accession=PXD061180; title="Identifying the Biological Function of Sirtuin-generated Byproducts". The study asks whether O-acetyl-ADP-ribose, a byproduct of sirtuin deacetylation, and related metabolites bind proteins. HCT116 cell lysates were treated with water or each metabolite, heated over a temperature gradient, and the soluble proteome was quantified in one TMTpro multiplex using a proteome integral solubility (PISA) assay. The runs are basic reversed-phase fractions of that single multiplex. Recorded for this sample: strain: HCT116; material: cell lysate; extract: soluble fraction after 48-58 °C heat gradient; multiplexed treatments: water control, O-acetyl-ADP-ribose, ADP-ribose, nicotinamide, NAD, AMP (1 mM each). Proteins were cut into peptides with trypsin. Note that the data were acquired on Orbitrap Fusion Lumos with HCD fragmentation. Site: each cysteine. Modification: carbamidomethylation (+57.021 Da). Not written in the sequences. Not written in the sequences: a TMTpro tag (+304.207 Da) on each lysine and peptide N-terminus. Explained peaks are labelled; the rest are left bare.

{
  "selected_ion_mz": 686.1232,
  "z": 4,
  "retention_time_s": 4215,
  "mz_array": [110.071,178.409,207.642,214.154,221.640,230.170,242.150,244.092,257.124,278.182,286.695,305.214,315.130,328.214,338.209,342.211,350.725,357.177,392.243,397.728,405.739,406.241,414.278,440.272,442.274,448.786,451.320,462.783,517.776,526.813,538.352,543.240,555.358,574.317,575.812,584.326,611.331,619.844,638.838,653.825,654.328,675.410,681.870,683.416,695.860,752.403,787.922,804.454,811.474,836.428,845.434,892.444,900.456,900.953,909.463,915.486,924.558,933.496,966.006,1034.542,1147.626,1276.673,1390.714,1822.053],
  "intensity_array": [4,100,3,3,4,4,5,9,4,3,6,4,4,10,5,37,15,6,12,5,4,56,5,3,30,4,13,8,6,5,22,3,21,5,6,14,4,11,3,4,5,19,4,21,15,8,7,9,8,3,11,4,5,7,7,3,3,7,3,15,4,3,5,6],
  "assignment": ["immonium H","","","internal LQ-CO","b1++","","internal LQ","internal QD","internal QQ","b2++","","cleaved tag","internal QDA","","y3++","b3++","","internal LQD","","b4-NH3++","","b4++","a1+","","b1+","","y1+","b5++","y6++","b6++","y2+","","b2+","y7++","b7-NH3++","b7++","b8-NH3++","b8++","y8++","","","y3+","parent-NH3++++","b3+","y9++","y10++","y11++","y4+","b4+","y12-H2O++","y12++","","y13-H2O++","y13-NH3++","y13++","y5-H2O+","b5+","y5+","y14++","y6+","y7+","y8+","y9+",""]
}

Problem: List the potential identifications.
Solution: {"HLQQLQDALNELTEEHSK": "99%"}

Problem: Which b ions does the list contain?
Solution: b1, b2, b3, b4, b5, b6, b7 and b8.

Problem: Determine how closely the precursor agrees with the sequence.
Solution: The calculated m/z is 686.1233, so the error is -0.1 ppm.